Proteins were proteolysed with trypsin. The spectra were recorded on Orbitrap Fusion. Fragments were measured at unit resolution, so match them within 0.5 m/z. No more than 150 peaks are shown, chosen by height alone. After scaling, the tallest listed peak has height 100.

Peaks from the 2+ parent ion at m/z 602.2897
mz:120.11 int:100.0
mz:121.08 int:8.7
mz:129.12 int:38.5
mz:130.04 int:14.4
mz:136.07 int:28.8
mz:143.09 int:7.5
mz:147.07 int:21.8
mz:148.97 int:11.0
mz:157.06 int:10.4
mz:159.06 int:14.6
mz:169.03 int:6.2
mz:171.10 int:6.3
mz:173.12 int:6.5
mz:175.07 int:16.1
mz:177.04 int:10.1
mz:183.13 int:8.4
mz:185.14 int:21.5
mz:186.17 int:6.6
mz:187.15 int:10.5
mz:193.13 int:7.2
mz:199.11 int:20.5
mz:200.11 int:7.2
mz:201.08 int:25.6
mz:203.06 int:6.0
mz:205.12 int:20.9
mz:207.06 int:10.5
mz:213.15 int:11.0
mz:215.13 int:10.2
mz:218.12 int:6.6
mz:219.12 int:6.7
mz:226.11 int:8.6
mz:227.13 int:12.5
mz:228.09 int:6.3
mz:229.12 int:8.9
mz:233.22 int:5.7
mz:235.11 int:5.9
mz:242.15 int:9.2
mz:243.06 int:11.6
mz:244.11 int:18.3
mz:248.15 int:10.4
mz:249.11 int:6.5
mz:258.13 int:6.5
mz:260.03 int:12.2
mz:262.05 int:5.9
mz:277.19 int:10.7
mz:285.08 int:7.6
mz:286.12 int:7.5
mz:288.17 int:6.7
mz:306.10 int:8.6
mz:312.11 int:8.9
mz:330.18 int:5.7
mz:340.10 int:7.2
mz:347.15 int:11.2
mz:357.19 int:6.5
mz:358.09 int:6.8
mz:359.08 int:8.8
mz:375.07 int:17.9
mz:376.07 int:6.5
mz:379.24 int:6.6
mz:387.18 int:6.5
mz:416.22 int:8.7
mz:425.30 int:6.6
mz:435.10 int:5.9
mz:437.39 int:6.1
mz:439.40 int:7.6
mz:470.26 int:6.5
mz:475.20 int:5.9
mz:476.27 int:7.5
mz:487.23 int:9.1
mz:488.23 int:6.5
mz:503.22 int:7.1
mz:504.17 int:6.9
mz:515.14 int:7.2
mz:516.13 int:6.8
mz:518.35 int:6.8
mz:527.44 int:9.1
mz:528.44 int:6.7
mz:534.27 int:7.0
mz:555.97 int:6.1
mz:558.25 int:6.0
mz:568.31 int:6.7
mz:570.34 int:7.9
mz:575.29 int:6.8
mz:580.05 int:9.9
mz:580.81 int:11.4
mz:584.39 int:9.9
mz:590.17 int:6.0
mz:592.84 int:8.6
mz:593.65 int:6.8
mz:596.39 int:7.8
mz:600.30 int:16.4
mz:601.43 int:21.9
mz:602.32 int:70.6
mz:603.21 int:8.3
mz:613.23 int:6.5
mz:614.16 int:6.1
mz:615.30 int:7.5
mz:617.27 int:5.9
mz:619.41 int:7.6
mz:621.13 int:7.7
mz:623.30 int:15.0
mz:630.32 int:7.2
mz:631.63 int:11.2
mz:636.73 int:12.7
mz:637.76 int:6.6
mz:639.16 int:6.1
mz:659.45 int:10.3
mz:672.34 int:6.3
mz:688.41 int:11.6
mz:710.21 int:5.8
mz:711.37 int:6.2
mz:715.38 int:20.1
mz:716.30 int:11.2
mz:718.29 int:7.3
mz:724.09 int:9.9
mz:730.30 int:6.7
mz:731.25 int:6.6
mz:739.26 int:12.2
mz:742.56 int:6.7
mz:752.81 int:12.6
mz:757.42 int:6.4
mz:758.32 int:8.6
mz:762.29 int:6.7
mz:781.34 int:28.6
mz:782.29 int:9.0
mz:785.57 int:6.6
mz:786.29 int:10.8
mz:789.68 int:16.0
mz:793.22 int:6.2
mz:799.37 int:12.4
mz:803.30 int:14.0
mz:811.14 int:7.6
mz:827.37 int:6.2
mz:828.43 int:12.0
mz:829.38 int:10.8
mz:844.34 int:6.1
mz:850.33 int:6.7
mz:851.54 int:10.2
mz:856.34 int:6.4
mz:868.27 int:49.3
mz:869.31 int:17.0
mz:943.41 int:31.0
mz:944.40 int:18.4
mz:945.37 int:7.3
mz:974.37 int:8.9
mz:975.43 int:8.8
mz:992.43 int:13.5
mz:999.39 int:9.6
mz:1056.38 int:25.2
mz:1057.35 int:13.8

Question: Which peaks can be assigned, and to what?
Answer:
m/z 129.12: y1-H2O
m/z 147.07: y1
m/z 177.04: a2
m/z 205.12: b2
m/z 248.15: y2
m/z 312.11: y5++
m/z 330.18: y3-NH3
m/z 347.15: y3
m/z 476.27: y4
m/z 623.30: y5
m/z 710.21: b7-H2O
m/z 781.34: y7
m/z 782.29: y7 13C
m/z 868.27: y8
m/z 869.31: y8 13C
m/z 999.39: y9
m/z 1056.38: y10

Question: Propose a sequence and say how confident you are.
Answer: FGMSGTFEVTK - very high

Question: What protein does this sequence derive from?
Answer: Mediator of RNA polymerase II transcription subunit 17 (MED17, Q9VEC1, Drosophila melanogaster), residues 199 to 209.